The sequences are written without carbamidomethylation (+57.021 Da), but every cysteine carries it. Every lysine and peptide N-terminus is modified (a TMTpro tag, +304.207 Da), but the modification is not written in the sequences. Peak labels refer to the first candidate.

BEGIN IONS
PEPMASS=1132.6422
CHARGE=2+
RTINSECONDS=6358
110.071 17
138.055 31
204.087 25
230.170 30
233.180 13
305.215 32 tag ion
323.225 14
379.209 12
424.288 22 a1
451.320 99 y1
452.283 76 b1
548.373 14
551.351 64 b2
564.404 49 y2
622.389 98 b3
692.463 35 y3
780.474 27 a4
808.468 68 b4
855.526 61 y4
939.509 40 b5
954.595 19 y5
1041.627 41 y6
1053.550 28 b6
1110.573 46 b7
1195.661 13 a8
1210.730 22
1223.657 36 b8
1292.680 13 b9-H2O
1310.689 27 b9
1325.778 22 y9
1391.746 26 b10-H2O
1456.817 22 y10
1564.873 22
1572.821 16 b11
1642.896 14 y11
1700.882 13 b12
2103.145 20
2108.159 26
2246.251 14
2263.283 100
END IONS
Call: FVAWMNGLSVYQIK (0.99)
PTMs: only the fixed ones; Elemental formula: C95[13C]14H168N20[15N]4O25S; Error: +0.6 ppm; Bonds covered: 13 of 13; Neutral mass: 2263.270 Da; Order not fixed by the main ion series: none

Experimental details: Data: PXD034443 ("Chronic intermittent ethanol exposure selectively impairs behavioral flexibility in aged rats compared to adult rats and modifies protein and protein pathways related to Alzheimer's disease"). The sample was obtained from Rattus norvegicus. Sample conditions: material: hippocampus; time: young adult (8 weeks old at start); tmt mix: ethanol gavage and water gavage rats; fraction: 7. Protease for the digest: trypsin. Instrument = Q Exactive HF.